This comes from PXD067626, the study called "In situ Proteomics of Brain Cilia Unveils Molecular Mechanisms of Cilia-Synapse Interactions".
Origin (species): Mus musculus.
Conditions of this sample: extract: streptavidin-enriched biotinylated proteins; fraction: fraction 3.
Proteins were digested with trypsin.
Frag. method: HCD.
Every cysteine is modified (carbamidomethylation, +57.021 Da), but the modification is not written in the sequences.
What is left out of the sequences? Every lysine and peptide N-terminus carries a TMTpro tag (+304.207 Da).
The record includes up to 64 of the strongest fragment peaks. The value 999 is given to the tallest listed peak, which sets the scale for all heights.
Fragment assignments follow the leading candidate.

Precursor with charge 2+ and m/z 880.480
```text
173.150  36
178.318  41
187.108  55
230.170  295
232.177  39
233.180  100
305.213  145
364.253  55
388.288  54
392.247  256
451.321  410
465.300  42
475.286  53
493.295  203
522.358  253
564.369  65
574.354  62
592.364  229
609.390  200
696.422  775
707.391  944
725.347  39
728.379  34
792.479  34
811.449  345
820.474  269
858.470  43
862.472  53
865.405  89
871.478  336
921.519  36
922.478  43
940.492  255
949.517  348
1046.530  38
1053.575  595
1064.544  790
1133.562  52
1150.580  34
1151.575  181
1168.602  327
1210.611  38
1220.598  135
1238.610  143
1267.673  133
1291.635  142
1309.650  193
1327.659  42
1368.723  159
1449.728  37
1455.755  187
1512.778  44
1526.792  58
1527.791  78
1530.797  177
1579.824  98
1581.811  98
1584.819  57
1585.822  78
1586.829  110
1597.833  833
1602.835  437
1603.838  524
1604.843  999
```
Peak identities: 451.321 [y1 +K] | 522.358 [y2 +A] | 609.390 [y3 +S] | 696.422 [y4 +S] | 811.449 [y5 +D] | 940.492 [y6 +E] | 1053.575 [y7 +L] | 1168.602 [y8 +D] | 1267.673 [y9 +V] | 1368.723 [y10 +T] | 392.247 [b1 +S] | 493.295 [b2 +T] | 592.364 [b3 +V] | 707.391 [b4 +D] | 820.474 [b5 +L] | 949.517 [b6 +E] | 1064.544 [b7 +D] | 1151.575 [b8 +S] | 1238.610 [b9 +S] | 1309.650 [b10 +A] | 922.478 [y6-H2O] | 475.286 [b2-H2O] | 574.354 [b3-H2O] | 1046.530 [b7-H2O] | 1133.562 [b8-H2O] | 1220.598 [b9-H2O] | 1291.635 [b10-H2O] | 364.253 [a1] | 465.300 [a2] | 564.369 [a3] | 792.479 [a5] | 921.519 [a6] | 1210.611 [a9] | 871.478 [precursor-H2O^2+] | 305.213 [intact tag]
Peptide: STVDLEDSSAK
P(correct): 99%
Next best: n/a
Modifications: only the fixed ones | Backbone bonds with an ion: 10 of 10 | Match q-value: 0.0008 | Protein: Biorientation of chromosomes in cell division protein 1-like 1 (Bod1l, E9Q6J5) | Residues whose order the peaks leave open: none